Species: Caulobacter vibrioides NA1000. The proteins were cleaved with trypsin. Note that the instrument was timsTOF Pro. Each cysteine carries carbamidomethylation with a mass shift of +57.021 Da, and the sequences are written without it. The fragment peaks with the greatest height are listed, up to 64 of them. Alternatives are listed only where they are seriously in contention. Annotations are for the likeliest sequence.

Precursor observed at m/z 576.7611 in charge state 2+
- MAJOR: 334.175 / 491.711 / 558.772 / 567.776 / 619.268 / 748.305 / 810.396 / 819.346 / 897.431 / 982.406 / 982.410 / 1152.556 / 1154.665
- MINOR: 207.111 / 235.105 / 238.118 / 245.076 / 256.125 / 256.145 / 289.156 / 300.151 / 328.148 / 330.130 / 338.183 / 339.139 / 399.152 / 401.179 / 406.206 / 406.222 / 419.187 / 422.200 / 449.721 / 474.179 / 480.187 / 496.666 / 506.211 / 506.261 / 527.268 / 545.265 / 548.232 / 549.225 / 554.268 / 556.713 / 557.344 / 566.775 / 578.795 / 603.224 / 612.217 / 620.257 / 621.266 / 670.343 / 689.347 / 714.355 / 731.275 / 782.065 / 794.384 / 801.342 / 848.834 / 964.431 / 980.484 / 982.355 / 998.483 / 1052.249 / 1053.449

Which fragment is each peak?
y3+ +DER: 419.187
y4+ +E: 548.232
y5+ +A: 619.268
y6+ +E: 748.305
y7+ +A: 819.346
y8+ +Y: 982.410
y8++: 491.711
y9+ +A: 1053.449
b3+ +VAY: 334.175
y3-H2O+: 401.179
y6-NH3+: 731.275
y7-H2O+: 801.342
internal-EAE: 330.130

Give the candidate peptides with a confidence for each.
VAYAEAEDER (99%)

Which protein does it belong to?
NADP-dependent malic enzyme (CCNA_02704, A0A0H3CCV7), residues 444 to 453.

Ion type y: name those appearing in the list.
y3, y4, y5, y6, y7, y8 and y9.

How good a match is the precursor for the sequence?
The computed m/z is 576.7620; the error is therefore -1.6 ppm.